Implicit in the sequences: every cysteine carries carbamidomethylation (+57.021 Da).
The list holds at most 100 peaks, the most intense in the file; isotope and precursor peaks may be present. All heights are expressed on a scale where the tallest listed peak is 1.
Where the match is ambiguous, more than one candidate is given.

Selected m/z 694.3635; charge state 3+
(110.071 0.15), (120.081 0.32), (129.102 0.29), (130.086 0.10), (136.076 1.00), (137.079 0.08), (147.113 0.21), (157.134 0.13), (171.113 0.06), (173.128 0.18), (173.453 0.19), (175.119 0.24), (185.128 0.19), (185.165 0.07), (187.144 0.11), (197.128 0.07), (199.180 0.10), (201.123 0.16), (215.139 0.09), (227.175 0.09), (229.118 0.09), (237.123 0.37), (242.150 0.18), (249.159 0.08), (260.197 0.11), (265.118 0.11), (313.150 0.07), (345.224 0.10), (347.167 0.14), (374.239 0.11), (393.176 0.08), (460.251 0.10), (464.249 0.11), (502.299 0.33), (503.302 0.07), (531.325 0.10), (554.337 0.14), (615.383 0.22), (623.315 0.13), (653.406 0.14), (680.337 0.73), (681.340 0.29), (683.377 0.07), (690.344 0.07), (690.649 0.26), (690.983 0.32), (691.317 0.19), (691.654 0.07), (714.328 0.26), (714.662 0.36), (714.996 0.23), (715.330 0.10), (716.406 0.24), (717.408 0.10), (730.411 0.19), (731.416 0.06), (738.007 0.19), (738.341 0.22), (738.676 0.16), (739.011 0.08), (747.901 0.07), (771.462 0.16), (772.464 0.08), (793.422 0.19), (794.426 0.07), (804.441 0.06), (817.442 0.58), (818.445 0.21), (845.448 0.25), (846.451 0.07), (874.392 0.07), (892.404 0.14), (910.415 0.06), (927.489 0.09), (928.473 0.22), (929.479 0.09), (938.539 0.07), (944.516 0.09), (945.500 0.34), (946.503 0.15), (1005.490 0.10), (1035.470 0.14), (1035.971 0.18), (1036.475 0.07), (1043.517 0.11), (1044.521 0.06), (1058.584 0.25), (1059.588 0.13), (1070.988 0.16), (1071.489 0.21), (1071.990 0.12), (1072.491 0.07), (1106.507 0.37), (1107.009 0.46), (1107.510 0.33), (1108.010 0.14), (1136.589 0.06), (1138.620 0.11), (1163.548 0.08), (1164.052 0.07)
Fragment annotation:
m/z 147.113: y1
m/z 260.197: y2
m/z 374.239: y3
m/z 502.299: y5
m/z 615.383: y6
m/z 730.411: y7
m/z 817.442: y8
m/z 945.500: y9
m/z 1058.584: y10
m/z 265.118: b2
m/z 393.176: b3
m/z 910.415: b8
m/z 1136.589: b10
m/z 129.102: y1-H2O
m/z 130.086: y1-NH3
m/z 927.489: y9-H2O
m/z 928.473: y9-NH3
m/z 464.249: y9-H2O²⁺
m/z 690.344: b6-H2O
m/z 892.404: b8-H2O
m/z 1005.490: b9-H2O
m/z 237.123: a2
m/z 242.150: internal LGA
m/z 136.076: imm. Y
m/z 137.079: imm. Y iso1
m/z 503.302: y5 iso1
m/z 731.416: y7 iso1
m/z 818.445: y8 iso1
m/z 929.479: y9-NH3 iso1
m/z 946.503: y9 iso1
m/z 1059.588: y10 iso1
Peptide call: TYQTTLDSILQSDLGANLK
Match probability: 0.99
Modified residues: none | Theoretical neutral mass: 2080.0688 Da | Bond coverage: 12 of 18 | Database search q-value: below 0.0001 | From protein: Dynamin-like domain-containing protein (SMUL_0554, A0AA86AJT5) | Measured neutral mass: 2080.069 Da | Order not shown by the fragments: T1-Y2, T4-S8, G15-A16

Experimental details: Species listed for the study: Sulfurospirillum multivorans and Sulfurospirillum cavolei NBRC 109482. Experimental condition: material: cells; extract: crude extract, short SDS gel cleanup. The proteins underwent trypsin digestion. Fragmentation: HCD; instrument: Orbitrap Fusion.